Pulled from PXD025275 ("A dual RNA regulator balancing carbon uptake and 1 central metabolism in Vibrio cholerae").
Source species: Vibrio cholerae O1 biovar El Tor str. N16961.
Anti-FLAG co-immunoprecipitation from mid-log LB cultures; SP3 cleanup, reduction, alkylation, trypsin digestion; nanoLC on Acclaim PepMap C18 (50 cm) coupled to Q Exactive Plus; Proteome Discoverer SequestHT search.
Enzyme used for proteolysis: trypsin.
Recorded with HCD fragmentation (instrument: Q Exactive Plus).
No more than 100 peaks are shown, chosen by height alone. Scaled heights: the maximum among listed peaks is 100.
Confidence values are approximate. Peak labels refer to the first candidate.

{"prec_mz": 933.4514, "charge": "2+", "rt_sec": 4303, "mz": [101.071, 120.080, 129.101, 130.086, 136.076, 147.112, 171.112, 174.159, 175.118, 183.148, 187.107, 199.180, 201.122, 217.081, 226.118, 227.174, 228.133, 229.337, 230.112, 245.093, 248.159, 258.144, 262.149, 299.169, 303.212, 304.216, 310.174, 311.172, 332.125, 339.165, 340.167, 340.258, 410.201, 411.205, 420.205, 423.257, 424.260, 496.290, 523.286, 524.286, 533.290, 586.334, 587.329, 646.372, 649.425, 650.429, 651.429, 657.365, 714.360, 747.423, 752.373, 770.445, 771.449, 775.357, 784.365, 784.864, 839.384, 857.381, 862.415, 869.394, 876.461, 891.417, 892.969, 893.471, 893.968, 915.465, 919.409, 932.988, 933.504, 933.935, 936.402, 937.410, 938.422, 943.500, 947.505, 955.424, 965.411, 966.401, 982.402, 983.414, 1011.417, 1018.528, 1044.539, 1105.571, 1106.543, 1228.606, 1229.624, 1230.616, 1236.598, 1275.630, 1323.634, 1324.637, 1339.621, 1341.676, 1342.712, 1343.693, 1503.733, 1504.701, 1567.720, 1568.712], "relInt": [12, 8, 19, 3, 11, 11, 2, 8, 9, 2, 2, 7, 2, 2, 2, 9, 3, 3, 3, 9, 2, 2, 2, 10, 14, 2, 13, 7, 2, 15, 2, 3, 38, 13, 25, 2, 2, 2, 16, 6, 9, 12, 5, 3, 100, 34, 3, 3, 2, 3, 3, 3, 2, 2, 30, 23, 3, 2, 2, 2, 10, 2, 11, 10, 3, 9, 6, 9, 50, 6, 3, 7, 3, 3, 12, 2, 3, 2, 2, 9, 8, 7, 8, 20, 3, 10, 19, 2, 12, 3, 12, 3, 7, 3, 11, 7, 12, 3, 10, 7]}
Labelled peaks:
* 147.112 = y1
* 420.205 = y4
* 533.290 = y5
* 646.372 = y6
* 747.423 = y7
* 876.461 = y8
* 947.505 = y9
* 1018.528 = y10
* 1105.571 = y11
* 1236.598 = y12
* 1323.634 = y13
* 1567.720 = y15
* 784.365 = y15++
* 171.112 = b2
* 299.169 = b3
* 919.409 = b9
* 1503.733 = b15
* 129.101 = y1-H2O
* 130.086 = y1-NH3
* 258.144 = y2-H2O
* 775.357 = y15-H2O++
* 839.384 = y16-H2O++
* 230.112 = internal-SAA
* 332.125 = internal-PM(+15.99)S
* 101.071 = immonium Q
* 784.864 = y15++ 13C
* 1324.637 = y13 13C
* 1568.712 = y15 13C
Possible sequences:
- IGQPM(+15.99)SMSAAETLIGSEK (98%)
Modified residues: oxidation on M5
Precursor mass error: -1.5 ppm
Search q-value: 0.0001
Protein match: Phosphate acetyltransferase (pta, Q9KT08)
Residues: 65-82
Order taken from the database: I1-G2, P4-M5, S16-E17